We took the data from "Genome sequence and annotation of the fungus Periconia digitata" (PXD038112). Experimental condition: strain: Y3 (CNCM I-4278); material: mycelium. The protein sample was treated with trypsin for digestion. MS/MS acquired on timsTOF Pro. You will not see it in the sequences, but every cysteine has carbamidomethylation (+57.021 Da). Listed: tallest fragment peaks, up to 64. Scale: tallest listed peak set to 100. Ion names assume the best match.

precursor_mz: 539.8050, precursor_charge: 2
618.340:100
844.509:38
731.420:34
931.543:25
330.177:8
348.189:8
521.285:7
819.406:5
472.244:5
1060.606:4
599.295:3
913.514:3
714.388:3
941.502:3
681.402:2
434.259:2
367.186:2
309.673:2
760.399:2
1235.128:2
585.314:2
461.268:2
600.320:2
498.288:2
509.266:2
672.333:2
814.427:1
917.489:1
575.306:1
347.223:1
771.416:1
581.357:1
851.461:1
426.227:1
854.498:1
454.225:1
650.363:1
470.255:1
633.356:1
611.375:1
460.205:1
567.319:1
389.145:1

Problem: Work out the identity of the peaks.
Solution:
- 347.22: y3
- 434.26: y4
- 521.29: y5
- 618.34: y6
- 309.67: y6^2
- 731.42: y7
- 844.51: y8
- 931.54: y9
- 348.19: b3
- 461.27: b4
- 600.32: y6-H2O
- 913.51: y9-H2O
- 330.18: b3-H2O
- 714.39: b7-H2O

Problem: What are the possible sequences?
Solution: FSLLPSSLSK
Chance of being right: 99%
Other contenders: -